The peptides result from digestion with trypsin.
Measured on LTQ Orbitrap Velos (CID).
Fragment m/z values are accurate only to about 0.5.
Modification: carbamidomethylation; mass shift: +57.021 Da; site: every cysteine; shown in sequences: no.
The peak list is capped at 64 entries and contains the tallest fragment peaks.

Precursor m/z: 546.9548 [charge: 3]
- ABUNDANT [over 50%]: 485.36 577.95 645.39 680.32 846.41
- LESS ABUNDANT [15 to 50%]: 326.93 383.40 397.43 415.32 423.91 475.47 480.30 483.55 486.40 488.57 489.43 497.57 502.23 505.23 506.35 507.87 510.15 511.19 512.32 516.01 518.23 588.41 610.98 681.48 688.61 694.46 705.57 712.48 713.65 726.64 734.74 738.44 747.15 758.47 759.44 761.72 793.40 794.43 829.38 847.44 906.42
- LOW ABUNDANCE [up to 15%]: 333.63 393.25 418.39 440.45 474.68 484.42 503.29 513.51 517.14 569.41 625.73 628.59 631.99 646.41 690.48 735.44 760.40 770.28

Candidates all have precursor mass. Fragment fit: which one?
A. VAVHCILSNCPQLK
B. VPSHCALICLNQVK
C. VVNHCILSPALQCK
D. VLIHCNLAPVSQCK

A fits best. b and y ions matched: 16 for A, 6 for B, 4 for C and 5 for D.

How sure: 0.99
Annotation:
846.41 y7
485.36 y4
577.95 b10++
680.32 b6
645.39 y5
759.44 y6
793.40 b7
747.15 b13++
847.44 y7 iso1
681.48 b6 iso1
423.91 y7++
486.40 y4 iso1
480.30 y8++
397.43 b7++
794.43 b7 iso1
646.41 y5 iso1
760.40 y6 iso1
690.48 b12++